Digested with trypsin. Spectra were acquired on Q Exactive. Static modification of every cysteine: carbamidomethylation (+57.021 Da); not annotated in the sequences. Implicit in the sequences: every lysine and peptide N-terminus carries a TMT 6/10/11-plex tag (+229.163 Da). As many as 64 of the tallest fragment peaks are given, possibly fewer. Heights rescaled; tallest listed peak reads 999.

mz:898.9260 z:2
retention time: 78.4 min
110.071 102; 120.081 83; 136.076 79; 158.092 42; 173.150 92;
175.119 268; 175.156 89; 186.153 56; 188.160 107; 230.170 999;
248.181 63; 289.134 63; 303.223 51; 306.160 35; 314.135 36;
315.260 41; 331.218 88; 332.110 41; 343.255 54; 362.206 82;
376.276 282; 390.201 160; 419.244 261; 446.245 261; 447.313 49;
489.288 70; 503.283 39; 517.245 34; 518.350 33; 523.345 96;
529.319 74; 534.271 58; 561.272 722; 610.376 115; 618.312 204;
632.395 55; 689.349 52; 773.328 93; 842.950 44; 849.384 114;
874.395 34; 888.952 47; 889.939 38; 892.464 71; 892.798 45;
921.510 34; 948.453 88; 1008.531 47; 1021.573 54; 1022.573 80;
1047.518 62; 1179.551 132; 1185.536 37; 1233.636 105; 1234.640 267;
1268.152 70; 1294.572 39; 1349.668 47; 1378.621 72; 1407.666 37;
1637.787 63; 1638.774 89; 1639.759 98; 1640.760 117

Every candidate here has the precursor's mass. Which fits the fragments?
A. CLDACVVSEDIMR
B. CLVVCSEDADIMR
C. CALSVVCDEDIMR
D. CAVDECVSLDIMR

Answer A: CLDACVVSEDIMR.

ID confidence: probable
Ions assigned: {"158.092": "y1-17", "175.119": "y1", "230.170": "cleaved tag", "289.134": "y2-17", "306.160": "y2", "332.110": "internal SED", "362.206": "a1", "390.201": "b1", "419.244": "y3", "503.283": "b2", "517.245": "y4-17", "534.271": "y4", "618.312": "b3", "689.349": "b4", "849.384": "b5", "948.453": "b6", "1047.518": "b7", "1179.551": "y10", "1294.572": "y11", "1378.621": "b10", "1407.666": "y12"}
Probable second peptide in the scan: TDDPDTFYSFK, charge 2, m/z 897.45; its peaks: y1 376.276, b2 446.245, y2 523.345, b3 561.272, y3 610.376, b6 874.395, y8 1233.636